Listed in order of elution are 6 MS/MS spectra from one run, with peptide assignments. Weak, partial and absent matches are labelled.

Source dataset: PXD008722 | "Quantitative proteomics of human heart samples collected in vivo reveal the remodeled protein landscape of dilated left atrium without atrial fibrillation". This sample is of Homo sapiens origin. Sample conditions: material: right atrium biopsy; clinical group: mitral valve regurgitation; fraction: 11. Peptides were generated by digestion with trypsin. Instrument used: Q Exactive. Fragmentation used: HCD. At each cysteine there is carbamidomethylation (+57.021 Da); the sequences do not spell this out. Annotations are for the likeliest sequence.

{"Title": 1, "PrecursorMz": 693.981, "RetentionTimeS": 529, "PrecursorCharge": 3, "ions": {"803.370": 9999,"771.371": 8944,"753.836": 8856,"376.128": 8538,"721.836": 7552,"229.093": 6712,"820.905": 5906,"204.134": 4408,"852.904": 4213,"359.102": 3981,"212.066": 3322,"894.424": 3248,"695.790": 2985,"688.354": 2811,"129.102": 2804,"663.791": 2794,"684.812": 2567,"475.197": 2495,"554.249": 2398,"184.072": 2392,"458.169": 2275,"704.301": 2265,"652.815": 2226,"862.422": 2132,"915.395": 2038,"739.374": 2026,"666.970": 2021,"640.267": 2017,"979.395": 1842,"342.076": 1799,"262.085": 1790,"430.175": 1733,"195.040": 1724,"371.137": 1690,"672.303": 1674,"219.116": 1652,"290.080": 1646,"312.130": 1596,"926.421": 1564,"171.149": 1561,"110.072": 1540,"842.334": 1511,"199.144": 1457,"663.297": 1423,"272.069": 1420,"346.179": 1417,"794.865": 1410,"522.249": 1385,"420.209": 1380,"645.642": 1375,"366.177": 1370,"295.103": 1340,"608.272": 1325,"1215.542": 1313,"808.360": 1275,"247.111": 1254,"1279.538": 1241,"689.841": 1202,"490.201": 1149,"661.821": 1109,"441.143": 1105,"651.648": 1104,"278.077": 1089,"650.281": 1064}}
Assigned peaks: Imm-H at 110.072; y1-H2O at 129.102; int(VV-CO) at 171.149; int(VV) at 199.144; y2 at 204.134; b2-NH3 at 212.066; int(M[Oxidation]V-CO) at 219.116; b2 at 229.093; int(M[Oxidation]V) at 247.111; int(NM[Oxidation]) at 262.085; b3-CH4SO at 312.130; int(M[Oxidation]VV) at 346.179; b3-NH3 at 359.102; b3 at 376.128; y4 at 420.209; b4-NH3 at 458.169; b4 at 475.197; y8²⁺ at 490.201; y9²⁺ at 554.249; y11²⁺ at 640.267; y12-NH3²⁺ at 695.790; y12²⁺ at 704.301; y13²⁺ at 753.836; y14²⁺ at 803.370; y7 at 842.334; y15²⁺ at 852.904; y16-CH4SO²⁺ at 894.424; y16²⁺ at 926.421; y8 at 979.395; y11 at 1279.538
Candidate: NNM[Oxidation]VVVQGDKHQMM[Dioxidation]SEGK
Confidence: 50%
Also possible: NNM[Oxidation]VVVQGDKHQM[Dioxidation]MSEGK, 40%
The peaks do not settle the modification site.

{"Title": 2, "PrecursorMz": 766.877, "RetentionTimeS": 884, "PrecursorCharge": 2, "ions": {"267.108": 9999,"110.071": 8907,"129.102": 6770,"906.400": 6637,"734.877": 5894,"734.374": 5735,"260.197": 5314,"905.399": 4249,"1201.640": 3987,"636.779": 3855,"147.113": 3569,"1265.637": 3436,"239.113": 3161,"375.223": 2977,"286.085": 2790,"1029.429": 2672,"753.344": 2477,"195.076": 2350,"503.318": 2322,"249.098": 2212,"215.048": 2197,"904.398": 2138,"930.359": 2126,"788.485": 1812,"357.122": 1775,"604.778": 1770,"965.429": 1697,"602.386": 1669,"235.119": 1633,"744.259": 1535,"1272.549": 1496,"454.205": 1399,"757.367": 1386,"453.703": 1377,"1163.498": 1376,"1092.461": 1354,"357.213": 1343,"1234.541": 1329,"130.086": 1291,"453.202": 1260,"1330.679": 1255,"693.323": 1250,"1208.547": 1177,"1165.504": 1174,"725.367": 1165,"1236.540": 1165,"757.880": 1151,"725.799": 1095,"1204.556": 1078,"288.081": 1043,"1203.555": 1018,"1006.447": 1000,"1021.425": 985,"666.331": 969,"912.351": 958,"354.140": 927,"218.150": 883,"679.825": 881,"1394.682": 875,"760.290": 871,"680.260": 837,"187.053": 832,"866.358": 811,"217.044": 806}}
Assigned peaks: Imm-H at 110.071; y1-H2O at 129.102; y1-NH3 at 130.086; y1 at 147.113; a2 at 239.113; b2-H2O at 249.098; y2 at 260.197; b2 at 267.108; b3 at 354.140; y3-H2O at 357.213; y3 at 375.223; y4 at 503.318; y5 at 602.386; b11²⁺ at 636.779; b6-CH4SO at 680.260; b12²⁺ at 693.323; p-CH4SO²⁺ at 734.374; p-CH4SO²⁺ 13C at 734.877; b6 at 744.259; p-H2O²⁺ at 757.367; y7 at 788.485; b8-CH4SO at 866.358; b8-H2O at 912.351; b8 at 930.359; b9-CH4SO at 965.429; b9 at 1029.429; y11-CH4SO at 1201.640; b11-CH4SO at 1208.547; y11 at 1265.637; b11 at 1272.549; y12-CH4SO at 1330.679; y12 at 1394.682
Candidate: HESQM[Oxidation]DSVVKDLK as its M+1 isotope
Confidence: 99%

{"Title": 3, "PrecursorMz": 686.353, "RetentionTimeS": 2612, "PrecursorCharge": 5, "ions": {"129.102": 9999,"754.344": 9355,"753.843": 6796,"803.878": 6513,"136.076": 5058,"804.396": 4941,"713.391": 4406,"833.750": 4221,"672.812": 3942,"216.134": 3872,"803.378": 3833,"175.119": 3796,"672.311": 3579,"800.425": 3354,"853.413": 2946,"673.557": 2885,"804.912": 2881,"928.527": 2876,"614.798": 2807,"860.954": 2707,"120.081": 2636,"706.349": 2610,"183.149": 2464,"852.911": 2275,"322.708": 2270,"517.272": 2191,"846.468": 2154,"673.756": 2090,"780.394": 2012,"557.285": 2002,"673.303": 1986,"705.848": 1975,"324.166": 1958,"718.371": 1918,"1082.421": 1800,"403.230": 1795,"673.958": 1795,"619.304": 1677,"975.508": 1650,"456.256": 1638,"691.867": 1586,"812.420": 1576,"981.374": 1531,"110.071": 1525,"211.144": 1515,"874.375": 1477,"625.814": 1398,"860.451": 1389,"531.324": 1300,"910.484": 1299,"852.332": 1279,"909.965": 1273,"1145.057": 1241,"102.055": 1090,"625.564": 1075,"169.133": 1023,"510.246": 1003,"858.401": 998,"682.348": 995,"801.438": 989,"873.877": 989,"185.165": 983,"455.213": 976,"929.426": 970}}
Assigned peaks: Imm-E at 102.055; y1 at 175.119; y5²⁺ at 322.708; y3 at 403.230; b5 at 517.272; y4 at 531.324; p-CH4SO⁵⁺ at 673.557; p-CH4SO⁵⁺ 13C at 673.756; p-CH4SO⁵⁺ 13C2 at 673.958; b13²⁺ at 691.867; b7 at 713.391; b8 at 800.425; y7 at 846.468; b9 at 928.527; y8 at 975.508
Candidate: TRGTTPVSKPLEDIEARPDM[Oxidation]Q[Deamidated]LESDLKLDR
Confidence: 25%
Also possible: TRGTTPVSKPLEDIEARPDM[Oxidation]QLESDLKLDR as its M+1 isotope, 10%

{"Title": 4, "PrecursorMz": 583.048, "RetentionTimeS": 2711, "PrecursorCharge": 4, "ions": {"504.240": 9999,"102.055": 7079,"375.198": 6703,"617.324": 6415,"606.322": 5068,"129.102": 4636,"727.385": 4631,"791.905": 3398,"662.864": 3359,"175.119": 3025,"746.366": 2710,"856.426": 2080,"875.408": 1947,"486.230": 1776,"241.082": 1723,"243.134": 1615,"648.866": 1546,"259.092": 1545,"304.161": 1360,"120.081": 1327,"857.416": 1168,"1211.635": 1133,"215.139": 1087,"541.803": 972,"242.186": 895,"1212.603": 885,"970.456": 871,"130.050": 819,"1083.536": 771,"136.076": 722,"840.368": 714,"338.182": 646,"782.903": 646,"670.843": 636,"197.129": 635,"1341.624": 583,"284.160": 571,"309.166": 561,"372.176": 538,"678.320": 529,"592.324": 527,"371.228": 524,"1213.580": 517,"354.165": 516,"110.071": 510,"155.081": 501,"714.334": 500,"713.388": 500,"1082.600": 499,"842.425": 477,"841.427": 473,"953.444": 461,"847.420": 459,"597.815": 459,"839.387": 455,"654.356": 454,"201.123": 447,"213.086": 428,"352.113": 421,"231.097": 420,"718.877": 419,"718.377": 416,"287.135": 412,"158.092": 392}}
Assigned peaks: Imm-E at 102.055; y1-NH3 at 158.092; y1 at 175.119; int(IE-CO) at 215.139; int(EE-CO) at 231.097; int(EE-H2O) at 241.082; b2 at 242.186; int(IE) at 243.134; int(EE) at 259.092; y2-NH3 at 287.135; y2 at 304.161; y5²⁺ at 309.166; int(IEE-H2O) at 354.165; b3 at 371.228; int(IEE) at 372.176; y3 at 375.198; y4-H2O at 486.230; y4 at 504.240; b9²⁺ at 541.803; b10²⁺ at 606.322; y5 at 617.324; b11-NH3²⁺ at 654.356; b11²⁺ at 662.864; b12-H2O²⁺ at 718.377; b12-NH3²⁺ at 718.877; b12²⁺ at 727.385; y6 at 746.366; b13-H2O²⁺ at 782.903; b13²⁺ at 791.905; b14-H2O²⁺ at 847.420; b14²⁺ at 856.426; y7 at 875.408; b9 at 1082.600; b10 at 1211.635
Candidate: LKENQARIEELEEELEAER as its M+1 isotope
Confidence: 98%

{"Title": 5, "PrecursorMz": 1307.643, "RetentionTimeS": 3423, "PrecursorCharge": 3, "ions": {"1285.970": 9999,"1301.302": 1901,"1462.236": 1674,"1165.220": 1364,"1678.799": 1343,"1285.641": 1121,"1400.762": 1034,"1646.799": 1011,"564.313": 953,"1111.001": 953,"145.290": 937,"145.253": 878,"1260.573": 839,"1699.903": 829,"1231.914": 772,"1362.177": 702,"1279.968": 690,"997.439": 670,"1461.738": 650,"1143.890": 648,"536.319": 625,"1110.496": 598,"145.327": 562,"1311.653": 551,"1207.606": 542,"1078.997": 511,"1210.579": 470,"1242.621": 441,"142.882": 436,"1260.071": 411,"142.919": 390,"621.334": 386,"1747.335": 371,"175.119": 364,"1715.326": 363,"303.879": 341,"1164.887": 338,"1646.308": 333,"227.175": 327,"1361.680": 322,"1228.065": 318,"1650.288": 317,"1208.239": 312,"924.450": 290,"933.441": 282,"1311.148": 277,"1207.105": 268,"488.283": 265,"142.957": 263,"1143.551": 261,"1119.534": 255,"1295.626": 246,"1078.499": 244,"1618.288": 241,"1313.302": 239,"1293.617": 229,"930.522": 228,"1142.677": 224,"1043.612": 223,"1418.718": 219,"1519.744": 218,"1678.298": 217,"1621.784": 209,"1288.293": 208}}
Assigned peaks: y1 at 175.119; b2 at 227.175; y4 at 488.283; a5 at 536.319; b5 at 564.313; b6 at 621.334; b18²⁺ at 924.450; y8 at 930.522; b10-CH4SO at 933.441; b10 at 997.439; y9 at 1043.612; b21²⁺ at 1110.496; b21²⁺ 13C at 1111.001; y10 at 1142.677; y21²⁺ at 1207.105; y21²⁺ 13C at 1207.606; y22²⁺ at 1242.621; b24²⁺ at 1260.071; b24²⁺ 13C at 1260.573; p-CH4SO³⁺ at 1285.641; p-CH4SO³⁺ 13C at 1285.970; p-NH3³⁺ at 1301.302; y23²⁺ at 1311.148; y23²⁺ 13C at 1311.653; y24²⁺ at 1361.680; y24²⁺ 13C at 1362.177; y12 at 1400.762; y26²⁺ at 1461.738; y26²⁺ 13C at 1462.236; y31²⁺ at 1678.298; y31²⁺ 13C at 1678.799; y15 at 1699.903
Candidate: LLAEHGGGM[Oxidation]DSLTHAGQRPCDLADEEVLSLLEELAR as its M+2 isotope
Confidence: 90%

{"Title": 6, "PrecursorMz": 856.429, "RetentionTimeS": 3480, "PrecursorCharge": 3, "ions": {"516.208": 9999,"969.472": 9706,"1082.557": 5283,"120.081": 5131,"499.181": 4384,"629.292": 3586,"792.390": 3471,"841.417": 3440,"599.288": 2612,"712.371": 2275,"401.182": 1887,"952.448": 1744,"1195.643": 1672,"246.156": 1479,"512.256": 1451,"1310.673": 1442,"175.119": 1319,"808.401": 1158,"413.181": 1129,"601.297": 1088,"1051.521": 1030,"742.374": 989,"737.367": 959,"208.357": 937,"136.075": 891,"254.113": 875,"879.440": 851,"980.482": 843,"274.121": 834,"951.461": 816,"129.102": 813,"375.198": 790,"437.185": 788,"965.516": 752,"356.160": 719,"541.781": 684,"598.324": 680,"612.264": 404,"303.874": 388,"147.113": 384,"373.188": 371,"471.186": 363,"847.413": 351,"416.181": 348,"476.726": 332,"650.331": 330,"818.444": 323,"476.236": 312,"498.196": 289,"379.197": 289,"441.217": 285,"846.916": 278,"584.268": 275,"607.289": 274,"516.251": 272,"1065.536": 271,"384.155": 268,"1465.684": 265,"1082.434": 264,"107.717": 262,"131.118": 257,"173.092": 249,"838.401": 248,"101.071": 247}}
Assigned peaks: Imm-Q at 101.071; Imm-F at 120.081; Imm-Y at 136.075; y1 at 175.119; y2 at 246.156; y3 at 375.198; y8-H2O²⁺ at 476.236; y8-NH3²⁺ at 476.726; y4 at 512.256; y9²⁺ at 541.781; y10²⁺ at 598.324; y5 at 599.288; y6 at 712.371; y7 at 841.417; y8-H2O at 951.461; y8-NH3 at 952.448; y8 at 969.472; y9-NH3 at 1065.536; y9 at 1082.557; y10 at 1195.643; y11 at 1310.673
Candidate: SYRWMRLN[Deamidated]FDLIQELSHEAR as its M+2 isotope
Confidence: 75%
Also possible: SYRWMRLNFDLIQELSHEAR as its M+3 isotope, 15%
Either deamidation, or the instrument picked a heavier isotope.